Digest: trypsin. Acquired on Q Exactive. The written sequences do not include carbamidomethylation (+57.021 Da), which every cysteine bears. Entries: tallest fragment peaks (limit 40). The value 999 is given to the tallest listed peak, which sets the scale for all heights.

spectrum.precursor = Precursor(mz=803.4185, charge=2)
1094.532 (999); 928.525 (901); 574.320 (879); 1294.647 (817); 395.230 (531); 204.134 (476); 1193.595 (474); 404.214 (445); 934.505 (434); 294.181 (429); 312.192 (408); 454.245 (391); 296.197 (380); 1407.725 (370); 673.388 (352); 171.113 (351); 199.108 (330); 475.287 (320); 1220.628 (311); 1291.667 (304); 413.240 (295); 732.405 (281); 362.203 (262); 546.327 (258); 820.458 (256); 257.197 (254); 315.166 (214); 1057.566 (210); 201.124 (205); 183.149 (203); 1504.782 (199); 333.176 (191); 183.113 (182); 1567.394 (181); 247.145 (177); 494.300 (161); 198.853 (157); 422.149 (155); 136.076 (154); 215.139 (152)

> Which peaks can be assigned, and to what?
204.13,y2
333.18,y3
404.21,y4
574.32,y6
673.39,y7
820.46,y8
934.51,y9
1094.53,y10
1193.60,y11
1294.65,y12
1407.73,y13
1504.78,y14
199.11,b2
312.19,b3
413.24,b4
315.17,y3-18
294.18,b3-18
395.23,b4-18
494.30,b5-18
171.11,a2
215.14,int. LT
247.15,int. FV
422.15,int. CNF

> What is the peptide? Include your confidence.
TPLTVCNFVGLAEGK 99%
Likely also present: VTIAYEPVWAIGTGK [z=2] - b2 201.12, y4 362.20, y5 475.29, y6 546.33, y7 732.41, y9 928.53, y10 1057.57, y11 1220.63, y12 1291.67